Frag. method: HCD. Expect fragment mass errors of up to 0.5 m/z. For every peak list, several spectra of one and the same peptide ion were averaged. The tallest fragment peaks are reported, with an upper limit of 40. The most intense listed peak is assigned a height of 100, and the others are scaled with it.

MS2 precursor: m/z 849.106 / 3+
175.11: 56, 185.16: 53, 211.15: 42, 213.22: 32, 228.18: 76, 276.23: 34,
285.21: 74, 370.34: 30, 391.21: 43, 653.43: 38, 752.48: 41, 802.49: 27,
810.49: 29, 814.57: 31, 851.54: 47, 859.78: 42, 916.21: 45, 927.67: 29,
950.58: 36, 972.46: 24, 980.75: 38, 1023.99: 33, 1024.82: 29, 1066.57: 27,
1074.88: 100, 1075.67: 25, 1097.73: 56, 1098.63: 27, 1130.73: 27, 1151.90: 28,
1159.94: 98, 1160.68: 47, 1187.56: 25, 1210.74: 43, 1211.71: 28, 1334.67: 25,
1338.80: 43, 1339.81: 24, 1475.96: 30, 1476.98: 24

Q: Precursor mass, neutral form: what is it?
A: 2544.296 Da. Working: subtract the proton mass 1.00728 from the m/z, then multiply by 3.

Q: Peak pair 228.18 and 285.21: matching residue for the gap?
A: They sit 57.03 apart, and that matches glycine (G) (residue mass 57.02).

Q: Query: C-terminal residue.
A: Residue: arginine (R).

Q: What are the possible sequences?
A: VQGITSEIGNAHQLFVVVFDTDR
Conf.: 99%

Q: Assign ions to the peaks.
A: {"175.11": "y1 +R", "391.21": "y3 +TD", "653.43": "y5 +FD", "752.48": "y6 +V", "851.54": "y7 +V", "950.58": "y8 +V", "1097.73": "y9 +F", "1210.74": "y10 +L", "1338.80": "y11 +Q", "1475.96": "y12 +H", "859.78": "y15(2+) +GNA", "916.21": "y16(2+) +I", "980.75": "y17(2+) +E", "1023.99": "y18(2+) +S", "1074.88": "y19(2+) +T", "1159.94": "y21(2+) +GI", "228.18": "b2 +VQ", "285.21": "b3 +G", "211.15": "b2-NH3", "810.49": "b8-H2O", "370.34": "a4", "1098.63": "y9 13C", "1211.71": "y10 13C", "1339.81": "y11 13C", "1476.98": "y12 13C"}